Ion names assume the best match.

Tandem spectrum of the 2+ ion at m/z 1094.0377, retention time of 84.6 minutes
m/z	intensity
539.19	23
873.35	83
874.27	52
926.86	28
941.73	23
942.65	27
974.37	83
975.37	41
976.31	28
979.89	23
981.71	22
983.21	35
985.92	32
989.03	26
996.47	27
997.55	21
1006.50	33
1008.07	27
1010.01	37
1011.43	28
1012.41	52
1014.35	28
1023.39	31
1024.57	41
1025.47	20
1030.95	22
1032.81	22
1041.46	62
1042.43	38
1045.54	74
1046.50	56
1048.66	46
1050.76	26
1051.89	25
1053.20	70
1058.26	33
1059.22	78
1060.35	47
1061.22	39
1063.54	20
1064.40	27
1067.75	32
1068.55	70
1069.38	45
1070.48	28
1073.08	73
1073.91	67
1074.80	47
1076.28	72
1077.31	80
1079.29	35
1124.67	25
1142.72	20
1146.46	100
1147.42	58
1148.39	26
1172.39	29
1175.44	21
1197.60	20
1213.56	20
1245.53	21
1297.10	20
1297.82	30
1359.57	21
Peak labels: y4 539.19, y7 +GNY 873.35, y8 +T 974.37, y9 +A 1045.54, y10 +T 1146.46, y11 +V 1245.53, b9 1041.46, b11 +TA 1213.56, y7 13C 874.27, y8 13C 975.37, b9 13C 1042.43, y9 13C 1046.50, y10 13C 1147.42
Candidates:
1. LWEGLTELVTATGNYSNYR: 0.90
PTMs: none
Monoisotopic mass: 2186.0644 Da
Precursor error: -1.6 ppm
Matched intensity: 28%
Bond coverage: 6 of 18
Measured neutral mass: 2186.061 Da
Order taken from the database: L1-L8, G13-Y15, S16-R19

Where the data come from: Cleavage enzyme: trypsin. The experiment used CID for fragmentation. Fragment m/z values are accurate only to about 0.5.